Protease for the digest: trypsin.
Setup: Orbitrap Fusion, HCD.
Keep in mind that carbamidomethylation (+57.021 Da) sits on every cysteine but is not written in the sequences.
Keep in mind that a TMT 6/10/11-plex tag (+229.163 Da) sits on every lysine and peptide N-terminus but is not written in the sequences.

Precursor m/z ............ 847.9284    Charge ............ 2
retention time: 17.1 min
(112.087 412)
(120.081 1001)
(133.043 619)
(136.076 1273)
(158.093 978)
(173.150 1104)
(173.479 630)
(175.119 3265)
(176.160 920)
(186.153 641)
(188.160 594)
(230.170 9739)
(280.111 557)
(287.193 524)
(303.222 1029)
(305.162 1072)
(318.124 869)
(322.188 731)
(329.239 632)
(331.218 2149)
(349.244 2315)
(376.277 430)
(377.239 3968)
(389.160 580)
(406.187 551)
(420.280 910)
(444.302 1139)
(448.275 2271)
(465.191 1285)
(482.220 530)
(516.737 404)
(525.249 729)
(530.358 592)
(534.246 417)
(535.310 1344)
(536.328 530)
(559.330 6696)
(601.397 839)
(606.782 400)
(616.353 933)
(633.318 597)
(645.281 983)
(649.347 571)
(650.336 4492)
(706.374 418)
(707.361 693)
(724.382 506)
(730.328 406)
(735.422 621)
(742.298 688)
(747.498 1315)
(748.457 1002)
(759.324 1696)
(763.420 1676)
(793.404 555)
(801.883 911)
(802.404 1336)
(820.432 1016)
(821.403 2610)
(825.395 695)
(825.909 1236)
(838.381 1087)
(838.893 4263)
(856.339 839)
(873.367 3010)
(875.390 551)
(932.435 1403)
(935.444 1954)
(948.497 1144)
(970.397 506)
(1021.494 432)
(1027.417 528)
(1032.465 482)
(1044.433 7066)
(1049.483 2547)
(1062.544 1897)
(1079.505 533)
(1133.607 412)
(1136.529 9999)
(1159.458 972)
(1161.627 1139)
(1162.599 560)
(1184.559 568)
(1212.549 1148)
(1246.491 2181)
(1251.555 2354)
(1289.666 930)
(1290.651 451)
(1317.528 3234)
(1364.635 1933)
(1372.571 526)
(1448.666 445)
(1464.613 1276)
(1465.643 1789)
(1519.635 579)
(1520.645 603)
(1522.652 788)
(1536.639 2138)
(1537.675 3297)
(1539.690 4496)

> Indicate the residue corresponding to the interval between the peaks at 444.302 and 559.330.
The gap comes to 115.028. The residue that fits is aspartate (D), residue mass 115.027.

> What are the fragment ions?
* 175.119 = y(1)
* 406.187 = y(3)
* 534.246 = y(4)
* 633.318 = y(5)
* 932.435 = y(8)
* 1079.505 = y(9)
* 1136.529 = y(10)
* 1251.555 = y(11)
* 1364.635 = y(12)
* 331.218 = b(1)
* 444.302 = b(2)
* 559.330 = b(3)
* 616.353 = b(4)
* 763.420 = b(5)
* 820.432 = b(6)
* 948.497 = b(7)
* 1062.544 = b(8)
* 1289.666 = b(10)
* 158.093 = y(1)-NH3
* 318.124 = y(2)-NH3
* 389.160 = y(3)-NH3
* 730.328 = y(6)-NH3
* 303.222 = a(1)
* 735.422 = a(5)
* 112.087 = imm. R-NH3
* 120.081 = imm. F
* 133.043 = imm. C(cam)
* 230.170 = whole tag

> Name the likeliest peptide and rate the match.
TIDGFGQNVQACR, 0.99